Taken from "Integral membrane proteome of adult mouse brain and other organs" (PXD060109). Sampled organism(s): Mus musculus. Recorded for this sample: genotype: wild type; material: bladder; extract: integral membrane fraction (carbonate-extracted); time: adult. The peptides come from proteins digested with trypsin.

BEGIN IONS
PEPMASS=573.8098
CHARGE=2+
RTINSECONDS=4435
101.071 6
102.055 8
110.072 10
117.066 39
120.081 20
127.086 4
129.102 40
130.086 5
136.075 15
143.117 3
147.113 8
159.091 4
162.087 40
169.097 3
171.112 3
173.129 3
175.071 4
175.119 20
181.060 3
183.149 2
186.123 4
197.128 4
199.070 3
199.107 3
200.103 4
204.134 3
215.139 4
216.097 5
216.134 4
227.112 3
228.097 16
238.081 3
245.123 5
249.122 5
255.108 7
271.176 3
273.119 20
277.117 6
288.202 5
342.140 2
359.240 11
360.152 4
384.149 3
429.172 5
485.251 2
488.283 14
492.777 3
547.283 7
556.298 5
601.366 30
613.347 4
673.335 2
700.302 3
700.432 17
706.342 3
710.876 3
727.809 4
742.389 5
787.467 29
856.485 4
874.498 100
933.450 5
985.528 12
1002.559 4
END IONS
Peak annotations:
175.119 → y1+ +R
288.202 → y2+ +I
359.240 → y3+ +A
488.283 → y4+ +E
601.366 → y5+ +L
700.432 → y6+ +V
787.467 → y7+ +S
874.498 → y8+ +S
1002.559 → y9+ +Q
273.119 → b2+ +[+57.0215]-SQ
360.152 → b3+ +S
271.176 → y2-NH3+
856.485 → y8-H2O+
985.528 → y9-NH3+
492.777 → y9-H2O++
255.108 → b2-H2O+
342.140 → b3-H2O+
429.172 → b4-H2O+
117.066 → a1+
245.123 → a2+
175.071 → internal-SS
216.097 → internal-QS
101.071 → imm(Q)
102.055 → imm(E)
Ranked matches: {"[+57.0215]-SQSSVLEAIR": "85%", "another sequence or form": "15%"}
Mods: carbamidomethylation on the N-terminus | Theoretical neutral mass: 1145.6041 Da | Mass error: +0.9 ppm | Intensity explained: 57% | Cleavages seen: 9 of 9 | Taxon: Mus musculus | Residues the ladder does not order: none